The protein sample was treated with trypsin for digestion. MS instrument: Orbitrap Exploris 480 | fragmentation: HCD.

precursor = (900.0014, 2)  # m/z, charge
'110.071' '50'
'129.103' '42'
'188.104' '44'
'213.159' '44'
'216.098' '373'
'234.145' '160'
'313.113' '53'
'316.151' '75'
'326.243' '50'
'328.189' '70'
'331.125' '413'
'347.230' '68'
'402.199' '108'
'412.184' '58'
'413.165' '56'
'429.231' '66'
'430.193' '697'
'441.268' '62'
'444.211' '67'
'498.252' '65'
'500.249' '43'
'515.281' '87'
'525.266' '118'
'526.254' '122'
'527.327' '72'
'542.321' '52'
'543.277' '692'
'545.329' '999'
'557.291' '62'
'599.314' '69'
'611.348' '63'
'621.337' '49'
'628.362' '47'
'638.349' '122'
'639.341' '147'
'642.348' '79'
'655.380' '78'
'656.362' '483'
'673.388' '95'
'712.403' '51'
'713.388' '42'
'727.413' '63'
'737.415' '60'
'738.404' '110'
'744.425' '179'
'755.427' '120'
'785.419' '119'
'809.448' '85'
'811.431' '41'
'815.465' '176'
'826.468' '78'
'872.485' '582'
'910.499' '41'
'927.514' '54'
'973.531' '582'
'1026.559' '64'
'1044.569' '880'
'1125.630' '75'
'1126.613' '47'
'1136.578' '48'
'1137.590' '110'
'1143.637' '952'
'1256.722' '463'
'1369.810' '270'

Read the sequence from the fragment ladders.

Precursor (2+) at m/z 900.0014: neutral mass 1797.988 Da.

For the y series, read from the C-terminus and start from water plus a proton (19.018):
y2 234.145: +215.127 = maybe K + S; order not shown
y3 347.230: +113.085 = L/I
y5 545.329: +198.099 = maybe P + T; order not shown
y6 673.388: +128.059 = Q
y7 744.425: +71.037 = A
y8 815.465: +71.040 = A
y9 872.485: +57.020 = G
y10 973.531: +101.046 = T
y11 1044.569: +71.038 = A
y12 1143.637: +99.068 = V
y13 1256.722: +113.085 = L/I
y14 1369.810: +113.088 = L/I
The last y ion falls 429.19 short of MH+, which corresponds to an unassigned stretch

Take a proton (1.007) as the start and read the b series from the N-terminus:
b2 216.098: +215.091 = maybe N + T, or Q + S; order not shown
b3 331.125: +115.027 = D
b4 430.193: +99.068 = V
b5 543.277: +113.084 = L/I
b6 656.362: +113.085 = L/I
b7 755.427: +99.065 = V
b8 826.468: +71.041 = A
b9 927.514: +101.046 = T
b(n) 1126.613: +199.099 = maybe A + Q; order not shown

Reading, N- to C-terminus: <gap 215.091>DVLLVATGAAQ<gap 198.099>L<gap 215.127> (unresolved stretches are given as masses). L stands for leucine or isoleucine, which have the same mass.

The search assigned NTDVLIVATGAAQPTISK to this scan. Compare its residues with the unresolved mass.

- NT: calculated 215.091, observed 215.091
- PT: calculated 198.100, observed 198.099
- SK: calculated 215.127, observed 215.127
Calculated mass 1797.984 Da; observed 1797.988 Da.

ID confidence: 0.99
Annotation: y1-H2O (129.10); a2 (188.10); internal VL (213.16); b2 (216.10); y2 (234.15); b3-H2O (313.11); internal TDV (316.15); internal VLI (326.24); internal DVL (328.19); b3 (331.13); y3 (347.23); a4 (402.20); b4-H2O (412.18); b4-NH3 (413.17); b4 (430.19); internal DVLI (441.27); a5 (515.28); b5-H2O (525.27); b5-NH3 (526.25); b5 (543.28); y5 (545.33); a6 (628.36); b6-H2O (638.35); b6-NH3 (639.34); y6-H2O (655.38); b6 (656.36); y6 (673.39); b7-H2O (737.42); b7-NH3 (738.40); y7 (744.43); b7 (755.43); b8-NH3 (809.45); y8 (815.47); b8 (826.47); y9 (872.49); b9 (927.51); y10 (973.53); y11-H2O (1026.56); y11 (1044.57); y12-H2O (1125.63); b12 (1126.61); y12 (1143.64); y13 (1256.72); y14 (1369.81)